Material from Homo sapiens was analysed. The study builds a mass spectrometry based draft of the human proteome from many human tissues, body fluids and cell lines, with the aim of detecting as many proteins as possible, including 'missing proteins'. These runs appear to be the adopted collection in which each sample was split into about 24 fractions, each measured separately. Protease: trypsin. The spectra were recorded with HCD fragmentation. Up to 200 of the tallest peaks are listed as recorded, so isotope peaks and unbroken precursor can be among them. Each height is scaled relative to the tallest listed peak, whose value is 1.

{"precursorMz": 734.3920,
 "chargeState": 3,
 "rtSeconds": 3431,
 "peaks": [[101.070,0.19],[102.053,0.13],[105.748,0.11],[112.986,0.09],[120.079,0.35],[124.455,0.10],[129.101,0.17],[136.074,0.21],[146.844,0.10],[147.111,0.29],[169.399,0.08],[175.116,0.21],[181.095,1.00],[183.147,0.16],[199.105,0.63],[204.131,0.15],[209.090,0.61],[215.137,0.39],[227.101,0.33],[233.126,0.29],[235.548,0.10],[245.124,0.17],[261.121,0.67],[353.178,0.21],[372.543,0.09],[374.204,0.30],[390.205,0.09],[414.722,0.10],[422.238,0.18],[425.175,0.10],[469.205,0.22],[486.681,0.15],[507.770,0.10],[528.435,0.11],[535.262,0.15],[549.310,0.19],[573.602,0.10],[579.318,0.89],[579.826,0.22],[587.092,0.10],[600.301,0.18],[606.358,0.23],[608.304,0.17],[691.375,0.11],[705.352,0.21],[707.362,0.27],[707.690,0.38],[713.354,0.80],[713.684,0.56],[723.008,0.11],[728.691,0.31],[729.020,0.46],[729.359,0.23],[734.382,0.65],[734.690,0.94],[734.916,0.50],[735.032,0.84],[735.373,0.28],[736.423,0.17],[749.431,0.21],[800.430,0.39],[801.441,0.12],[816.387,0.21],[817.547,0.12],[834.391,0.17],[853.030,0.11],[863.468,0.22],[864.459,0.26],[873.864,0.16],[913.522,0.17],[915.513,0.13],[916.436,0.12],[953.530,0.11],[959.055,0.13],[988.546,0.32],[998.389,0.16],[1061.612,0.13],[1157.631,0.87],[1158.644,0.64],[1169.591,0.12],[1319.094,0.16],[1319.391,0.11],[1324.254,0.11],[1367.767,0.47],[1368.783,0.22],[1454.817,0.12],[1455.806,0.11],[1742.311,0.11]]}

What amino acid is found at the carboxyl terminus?
Lysine [K].

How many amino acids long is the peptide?
It has 20 residues.

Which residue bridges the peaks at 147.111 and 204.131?
Measured gap 57.020 versus residue mass 57.021: a match to glycine (G).

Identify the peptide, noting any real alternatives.
(+42.01)-SPPYIFSPIPFLGHAIAFGK, probability 90%

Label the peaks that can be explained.
102.053 (a1), 120.079 (F immonium), 129.101 (y1-H2O), 136.074 (Y immonium), 147.111 (y1), 199.105 (a2), 204.131 (y2), 209.090 (b2-H2O), 227.101 (b2), 374.204 (PYI internal), 422.238 (y4), 469.205 (b4-H2O), 579.318 (y11 2+), 579.826 (y11 2+ isotope), 600.301 (b5), 606.358 (y6), 608.304 (PYIFS internal), 691.375 (y19 3+), 705.352 (PPYIFS internal), 800.430 (y8), 816.387 (b7-H2O), 834.391 (b7), 913.522 (y9), 1157.631 (y11), 1158.644 (y11 isotope), 1367.767 (y13), 1454.817 (y14)